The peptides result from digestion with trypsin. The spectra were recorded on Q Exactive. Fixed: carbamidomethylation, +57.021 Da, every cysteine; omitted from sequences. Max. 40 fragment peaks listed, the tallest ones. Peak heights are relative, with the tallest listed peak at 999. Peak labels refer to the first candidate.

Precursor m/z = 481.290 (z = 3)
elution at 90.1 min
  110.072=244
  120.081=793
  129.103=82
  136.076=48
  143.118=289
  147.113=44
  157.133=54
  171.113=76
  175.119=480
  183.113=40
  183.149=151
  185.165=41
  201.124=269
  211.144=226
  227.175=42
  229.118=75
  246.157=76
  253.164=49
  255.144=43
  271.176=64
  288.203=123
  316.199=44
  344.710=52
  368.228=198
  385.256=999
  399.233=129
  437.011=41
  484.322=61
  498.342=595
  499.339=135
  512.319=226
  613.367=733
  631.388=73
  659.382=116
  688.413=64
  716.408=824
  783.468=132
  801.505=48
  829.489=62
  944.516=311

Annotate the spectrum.
y1 at 175.119, y2 at 288.203, y3 at 385.256, y4 at 498.342, y5 at 613.367, y7 at 783.468, b3 at 399.233, b4 at 512.319, b5 at 659.382, b6 at 716.408, b7 at 829.489, b8 at 944.516, y2-NH3 at 271.176, y3-NH3 at 368.228, b2-NH3 at 253.164, a4 at 484.322, a5 at 631.388, a6 at 688.413, internal-GI-CO at 143.118, internal-GI at 171.113, internal-LP-CO at 183.149, internal-ID-CO at 201.124, internal-LP at 211.144, internal-ID at 229.118, Imm-F at 120.081

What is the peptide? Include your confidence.
LRELFGIDLPLR (confidence 99%)

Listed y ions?
y1, y2, y3, y4, y5 and y7.